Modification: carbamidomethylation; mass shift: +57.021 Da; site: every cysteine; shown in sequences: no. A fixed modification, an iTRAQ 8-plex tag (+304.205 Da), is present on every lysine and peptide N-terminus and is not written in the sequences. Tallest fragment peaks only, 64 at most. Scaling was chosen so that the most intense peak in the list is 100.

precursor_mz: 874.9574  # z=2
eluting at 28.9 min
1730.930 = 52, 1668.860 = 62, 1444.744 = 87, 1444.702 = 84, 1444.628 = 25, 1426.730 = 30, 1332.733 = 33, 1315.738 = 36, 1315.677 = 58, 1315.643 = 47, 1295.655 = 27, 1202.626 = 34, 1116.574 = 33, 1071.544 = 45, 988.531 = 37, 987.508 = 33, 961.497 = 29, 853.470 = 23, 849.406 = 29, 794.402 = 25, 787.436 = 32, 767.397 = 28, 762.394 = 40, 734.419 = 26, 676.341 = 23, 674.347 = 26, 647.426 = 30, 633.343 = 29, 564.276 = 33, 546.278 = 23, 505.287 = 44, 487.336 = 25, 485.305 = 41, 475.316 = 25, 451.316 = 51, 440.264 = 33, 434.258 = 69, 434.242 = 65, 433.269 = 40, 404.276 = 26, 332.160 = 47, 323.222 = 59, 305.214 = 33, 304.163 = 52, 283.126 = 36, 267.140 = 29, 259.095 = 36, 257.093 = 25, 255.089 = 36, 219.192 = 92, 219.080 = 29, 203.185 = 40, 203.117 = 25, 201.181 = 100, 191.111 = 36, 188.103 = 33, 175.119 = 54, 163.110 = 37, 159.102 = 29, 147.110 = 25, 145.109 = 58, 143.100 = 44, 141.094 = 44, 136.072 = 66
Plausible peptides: {"EAQESILQEIER": "99%"}
Modifications: only the fixed ones; Chemical formula: C67[13C]7H125N20[15N]O27; Precursor mass error: -14.7 ppm; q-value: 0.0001; Protein match: alpha-amylase (Ahy_B03g062616, A0A444ZUQ8); Position in protein: 466-477; Taxon: Arachis hypogaea; Precursor neutral mass: 1747.900 Da
Annotation: 175.119 y1 | 304.163 y2 | 305.214 cleaved tag | 434.258 b1 | 505.287 b2 | 546.278 y4 | 633.343 b3 | 674.347 y5 | 762.394 b4 | 787.436 y6 | 1116.574 y9 | 1315.677 y11

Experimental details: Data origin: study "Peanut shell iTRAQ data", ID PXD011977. Sample origin: Arachis hypogaea. Sample conditions: run type: fraction series; material: shell; extract: high-pH reversed-phase peptide fraction; itraq channels: mixed treatment conditions. The digest was prepared with trypsin. The mass spectrometer was TripleTOF 5600.